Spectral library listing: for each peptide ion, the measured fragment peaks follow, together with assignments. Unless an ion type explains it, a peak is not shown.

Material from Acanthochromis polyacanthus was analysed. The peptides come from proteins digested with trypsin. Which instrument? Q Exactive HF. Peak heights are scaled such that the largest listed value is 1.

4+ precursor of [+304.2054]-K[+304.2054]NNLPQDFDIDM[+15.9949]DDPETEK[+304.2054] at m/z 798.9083
102.055[0.075] (imm E); 305.210[0.314] (cleaved tag); 310.141[0.149] (internal PET-H2O);
328.150[0.189] (internal PET); 341.146[0.199] (internal PQD); 378.093[0.222] (internal DM[+15.9949]D);
451.315[1.000] (y1+); 454.255[0.182] (y5++); 483.300[0.134] (b3++);
493.122[0.234] (internal DM[+15.9949]DD); 539.841[0.237] (b4++); 562.350[0.081] (y2-H2O+);
580.361[0.379] (y2+); 603.240[0.307] (internal PQDFD); 681.407[0.739] (y3+);
709.912[0.200] (b7++); 716.318[0.078] (internal PQDFDI); 737.509[0.156] (b1+);
792.438[0.116] (y4-H2O+); 810.456[0.196] (y4+); 840.962[0.318] (b9++);
889.487[0.108] (y5-H2O+); 907.502[0.683] (y5+); 965.590[0.167] (b3+);
1050.681[0.078] (a4+); 1078.676[0.346] (b4+)
Est. probability: 0.99

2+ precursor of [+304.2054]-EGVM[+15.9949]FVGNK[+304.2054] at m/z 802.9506
305.211[0.396] (cleaved tag); 406.258[0.130] (a1+); 434.254[1.000] (b1+);
451.317[0.461] (y1+); 491.275[0.445] (b2+); 562.349[0.459] (a3+);
565.360[0.152] (y2+); 590.343[0.524] (b3+); 622.381[0.582] (y3+);
673.382[0.256] (b4-CH4SO+); 721.452[0.193] (y4+); 737.379[0.167] (b4+);
770.950[0.390] (parent-CH4SO++); 820.450[0.222] (b5-CH4SO+); 856.452[0.073] (a5+);
868.521[0.173] (y5+); 884.445[0.172] (b5+); 919.518[0.228] (b6-CH4SO+);
951.555[0.255] (y6-CH4SO+); 976.536[0.071] (b7-CH4SO+); 983.511[0.138] (b6+);
1015.549[0.074] (y6+); 1090.586[0.122] (b8-CH4SO+); 1107.642[0.263] (y8-CH4SO+);
1154.565[0.091] (b8+); 1171.630[0.121] (y8+)
Est. probability: 0.99